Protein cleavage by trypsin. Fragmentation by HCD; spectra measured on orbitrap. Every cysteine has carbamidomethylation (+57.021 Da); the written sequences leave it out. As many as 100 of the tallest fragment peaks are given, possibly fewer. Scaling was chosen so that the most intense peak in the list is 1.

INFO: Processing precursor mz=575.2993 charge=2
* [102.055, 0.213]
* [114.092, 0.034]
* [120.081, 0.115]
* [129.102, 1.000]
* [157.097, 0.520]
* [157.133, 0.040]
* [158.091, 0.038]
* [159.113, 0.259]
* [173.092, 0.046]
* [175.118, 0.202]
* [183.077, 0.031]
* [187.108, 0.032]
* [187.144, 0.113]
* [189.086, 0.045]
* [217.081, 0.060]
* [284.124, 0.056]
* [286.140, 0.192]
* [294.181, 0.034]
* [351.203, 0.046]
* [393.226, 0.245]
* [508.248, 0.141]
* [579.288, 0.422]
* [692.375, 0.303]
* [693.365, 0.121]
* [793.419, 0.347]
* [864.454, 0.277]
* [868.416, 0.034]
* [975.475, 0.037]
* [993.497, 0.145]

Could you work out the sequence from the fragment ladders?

The precursor is at m/z 575.2993, its charge is 2+, and its neutral mass is 1148.584 Da.

y ladder from the C-terminus, baseline water + proton = 19.018:
y1 175.118: +156.100 = R
y3 393.226: +218.108 = possibly A + F
y4 508.248: +115.022 = D
y5 579.288: +71.040 = A
y6 692.375: +113.087 = L/I
y7 793.419: +101.044 = T
y8 864.454: +71.035 = A
y9 993.497: +129.043 = E
Going from the last y ion to the whole peptide (MH+): 156.09 = possibly R, or G + V

b series, N-terminal end first, starting from the mass of a proton (1.007):
b 157.097: +156.090 = possibly R, or G + V
b 286.140: +129.043 = E
b 975.475: +689.335 = a stretch of undetermined residues
MH+ minus water minus the last b ion: 156.11 = R

These singly charged ions give only part of the sequence: (156.090 Da)EATLAD(218.108 Da)R. L = Leu or Ile.

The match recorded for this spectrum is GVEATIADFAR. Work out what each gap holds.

156.090 Da is GV, whose residues add up to 156.090.
218.108 Da is FA, whose residues add up to 218.106.
Whole peptide: calculated 1148.583 Da, measured 1148.584.

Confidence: very high, 99%
Peak assignments: 175.118 is y1; 393.226 is y3; 508.248 is y4; 579.288 is y5; 692.375 is y6; 793.419 is y7; 864.454 is y8; 993.497 is y9; 157.097 is b2; 286.140 is b3; 975.475 is b10; 158.091 is y1-NH3; 129.102 is a2; 173.092 is internal AT; 102.055 is Imm-E; 120.081 is Imm-F